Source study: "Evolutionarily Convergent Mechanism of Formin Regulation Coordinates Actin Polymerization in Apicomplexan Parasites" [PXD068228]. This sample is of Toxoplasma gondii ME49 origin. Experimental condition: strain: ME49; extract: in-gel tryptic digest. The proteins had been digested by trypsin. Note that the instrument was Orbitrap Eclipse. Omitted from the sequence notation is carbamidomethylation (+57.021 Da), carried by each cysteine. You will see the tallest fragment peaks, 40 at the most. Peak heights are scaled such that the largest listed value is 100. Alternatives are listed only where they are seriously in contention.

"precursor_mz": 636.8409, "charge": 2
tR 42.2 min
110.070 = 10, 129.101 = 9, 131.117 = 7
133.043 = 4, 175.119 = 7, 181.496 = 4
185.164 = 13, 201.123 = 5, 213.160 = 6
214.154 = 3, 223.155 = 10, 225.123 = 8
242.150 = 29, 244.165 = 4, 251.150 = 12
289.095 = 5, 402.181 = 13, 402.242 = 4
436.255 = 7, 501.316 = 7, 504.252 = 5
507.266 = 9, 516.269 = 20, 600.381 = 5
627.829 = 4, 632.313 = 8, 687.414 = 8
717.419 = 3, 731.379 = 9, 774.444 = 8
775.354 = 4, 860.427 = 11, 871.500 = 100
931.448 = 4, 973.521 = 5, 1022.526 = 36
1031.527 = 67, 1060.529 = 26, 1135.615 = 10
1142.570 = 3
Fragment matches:
175.119 → y(1) +R
402.242 → y(3) +IN
501.316 → y(4) +V
600.381 → y(5) +V
687.414 → y(6) +S
774.444 → y(7) +S
871.500 → y(8) +P
436.255 → y(8)^2
1031.527 → y(9) +C
516.269 → y(9)^2
242.150 → b(2) +LQ
402.181 → b(3) +C
507.266 → y(9)-H2O^2
1142.570 → y(10)-NH3
225.123 → b(2)-NH3
214.154 → a(2)
627.829 → prec-H2O^2
185.164 → internal VI-CO
213.160 → internal VI
289.095 → internal QC
133.043 → immonium C(cam)
Suggested sequence: LQCPSSVVINR
Chance of being right: 0.99
Mods: only the fixed ones
Molecular formula: C53H93N17O17S
Calculated monoisotopic mass: 1271.6656 Da
Mass error: +1.3 ppm
Cleavages seen: 8 of 10
Protein's organism: Toxoplasma gondii
Precursor neutral mass: 1271.667 Da